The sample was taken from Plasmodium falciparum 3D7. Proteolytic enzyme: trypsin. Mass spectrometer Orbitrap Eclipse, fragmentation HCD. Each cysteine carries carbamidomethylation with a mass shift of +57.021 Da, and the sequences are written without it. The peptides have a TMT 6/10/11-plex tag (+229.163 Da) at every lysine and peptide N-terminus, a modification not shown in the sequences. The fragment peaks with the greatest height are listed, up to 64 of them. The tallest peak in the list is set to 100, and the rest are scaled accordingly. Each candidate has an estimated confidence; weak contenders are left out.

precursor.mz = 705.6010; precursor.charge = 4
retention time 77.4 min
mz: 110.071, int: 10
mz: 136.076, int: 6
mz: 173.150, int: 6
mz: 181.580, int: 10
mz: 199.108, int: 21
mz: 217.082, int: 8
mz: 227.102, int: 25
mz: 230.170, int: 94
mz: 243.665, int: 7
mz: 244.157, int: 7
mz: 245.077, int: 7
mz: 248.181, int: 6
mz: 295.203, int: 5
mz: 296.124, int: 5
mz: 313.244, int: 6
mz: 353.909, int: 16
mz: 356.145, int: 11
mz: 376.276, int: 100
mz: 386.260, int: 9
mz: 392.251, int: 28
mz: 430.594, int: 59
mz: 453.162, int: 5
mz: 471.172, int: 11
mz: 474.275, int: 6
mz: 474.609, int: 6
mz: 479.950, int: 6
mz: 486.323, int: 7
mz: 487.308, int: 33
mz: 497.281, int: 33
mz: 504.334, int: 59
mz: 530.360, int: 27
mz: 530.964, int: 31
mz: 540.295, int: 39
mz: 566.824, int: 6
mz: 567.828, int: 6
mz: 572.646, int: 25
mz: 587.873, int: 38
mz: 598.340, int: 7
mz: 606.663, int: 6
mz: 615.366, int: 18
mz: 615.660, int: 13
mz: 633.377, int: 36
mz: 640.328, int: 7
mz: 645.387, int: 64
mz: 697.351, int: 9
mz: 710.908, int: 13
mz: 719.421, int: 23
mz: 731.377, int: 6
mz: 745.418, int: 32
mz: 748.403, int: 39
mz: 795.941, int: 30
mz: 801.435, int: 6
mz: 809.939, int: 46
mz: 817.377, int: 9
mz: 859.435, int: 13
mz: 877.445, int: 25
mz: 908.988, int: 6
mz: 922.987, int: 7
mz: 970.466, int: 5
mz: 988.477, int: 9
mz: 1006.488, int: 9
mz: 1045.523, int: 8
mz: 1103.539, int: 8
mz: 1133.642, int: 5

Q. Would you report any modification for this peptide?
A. Yes. Mods: phosphorylation on S7.

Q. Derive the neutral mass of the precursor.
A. With 1.00728 as the proton mass, (m/z − 1.00728) × 4 = 2818.375 Da.

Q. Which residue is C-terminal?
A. It is lysine (K).

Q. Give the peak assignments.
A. 199.108 [int. EP-CO]; 217.082 [int. ED-CO]; 227.102 [int. EP]; 230.170 [intact tag]; 244.157 [y2-NH3^2+]; 245.077 [int. ED]; 353.909 [b3^3+]; 356.145 [int. EPE]; 376.276 [y1]; 392.251 [b4^3+]; 430.594 [b5^3+]; 471.172 [int. PEED]; 474.275 [b6^3+]; 474.609 [b6^3+ isotope]; 486.323 [y2-H2O]; 487.308 [y2-NH3]; 504.334 [y2]; 530.360 [b3^2+]; 587.873 [b4^2+]; 615.366 [y3-H2O]; 633.377 [y3]; 645.387 [b5^2+]; 710.908 [b6^2+]; 731.377 [y4-NH3]; 745.418 [b7-H3PO4^2+]; 748.403 [y4]; 809.939 [b8-H3PO4^2+]; 859.435 [y5-H2O]; 877.445 [y5]; 922.987 [b10-H3PO4^2+]; 988.477 [y6-H2O]; 1006.488 [y6]; 1103.539 [y7]

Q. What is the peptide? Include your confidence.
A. KKDDDMS[+79.9663]EPEEDEQK
Conf.: 99%

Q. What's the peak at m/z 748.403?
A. It is y4 at m/z 748.403: the last 4 residues (DEQK), charge 1+.

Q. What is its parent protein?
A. U4/U6.U5 tri-snRNP-associated protein 2, putative (PF3D7_1317000, Q8I6Z8), residues 23 to 37.

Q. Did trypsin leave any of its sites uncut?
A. 2 missed, following K1 and K2.